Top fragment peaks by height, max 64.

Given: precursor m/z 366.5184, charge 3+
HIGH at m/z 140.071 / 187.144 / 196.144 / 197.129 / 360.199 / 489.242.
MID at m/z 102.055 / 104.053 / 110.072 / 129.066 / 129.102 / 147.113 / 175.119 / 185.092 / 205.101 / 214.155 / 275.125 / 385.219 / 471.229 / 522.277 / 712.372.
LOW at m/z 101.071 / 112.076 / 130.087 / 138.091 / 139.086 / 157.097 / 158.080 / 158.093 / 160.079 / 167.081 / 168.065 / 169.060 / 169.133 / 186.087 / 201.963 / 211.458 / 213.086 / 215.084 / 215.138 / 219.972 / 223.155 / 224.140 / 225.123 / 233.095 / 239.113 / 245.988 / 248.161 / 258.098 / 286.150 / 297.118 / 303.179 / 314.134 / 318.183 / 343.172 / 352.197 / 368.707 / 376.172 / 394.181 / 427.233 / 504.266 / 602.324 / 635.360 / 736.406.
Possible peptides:
1) ETMTIHHTK (confidence 0.99)
Formula: C46H76N14O15S
Monoisotopic mass: 1096.5335 Da
Bonds covered: 6 of 8
Species: Bacillus subtilis
Measured neutral mass: 1096.533 Da
Residues the ladder does not order: E1-M3
Matched peaks: a1 (102.055) | imm M (104.053) | imm H (110.072) | y1-18 (129.102) | y1-17 (130.087) | y1 (147.113) | b2-18 (213.086) | y2 (248.161) | y5^2+ (318.183) | int. TIH (352.197) | y6-17^2+ (360.199) | y6^2+ (368.707) | int. HHT (376.172) | y3 (385.219) | y4-18 (504.266) | y4 (522.277) | y5 (635.360) | y6 (736.406)

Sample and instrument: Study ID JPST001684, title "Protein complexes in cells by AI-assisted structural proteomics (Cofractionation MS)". Sample organism: Bacillus subtilis subsp. subtilis str. 168. Proteins were digested with trypsin. Spectra were acquired on Q Exactive.